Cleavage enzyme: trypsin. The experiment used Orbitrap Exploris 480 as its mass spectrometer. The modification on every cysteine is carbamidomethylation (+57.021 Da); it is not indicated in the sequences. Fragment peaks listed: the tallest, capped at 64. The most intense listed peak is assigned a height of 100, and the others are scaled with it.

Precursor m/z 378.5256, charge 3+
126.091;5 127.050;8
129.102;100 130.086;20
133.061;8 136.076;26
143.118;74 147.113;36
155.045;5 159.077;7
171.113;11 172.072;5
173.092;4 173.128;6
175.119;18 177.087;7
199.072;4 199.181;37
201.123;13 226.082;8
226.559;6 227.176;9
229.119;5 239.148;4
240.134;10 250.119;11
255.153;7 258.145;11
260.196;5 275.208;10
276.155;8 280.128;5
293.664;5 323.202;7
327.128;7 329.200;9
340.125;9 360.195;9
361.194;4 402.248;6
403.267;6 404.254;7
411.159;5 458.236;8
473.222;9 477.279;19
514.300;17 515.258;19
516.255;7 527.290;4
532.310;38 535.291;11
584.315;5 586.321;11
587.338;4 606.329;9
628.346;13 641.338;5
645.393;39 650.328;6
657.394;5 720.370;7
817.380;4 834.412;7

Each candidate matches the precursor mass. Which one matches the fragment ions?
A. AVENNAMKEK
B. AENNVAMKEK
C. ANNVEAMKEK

AVENNAMKEK, listed as A.

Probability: 99%
Interpreted peaks: {"129.102": "y1-18", "130.086": "y1-17", "143.118": "a2", "147.113": "y1", "171.113": "b2", "258.145": "y2-18", "276.155": "y2", "404.254": "y3", "473.222": "y8-18(2+)", "535.291": "y4", "606.329": "y5", "720.370": "y6", "817.380": "y7-17", "834.412": "y7"}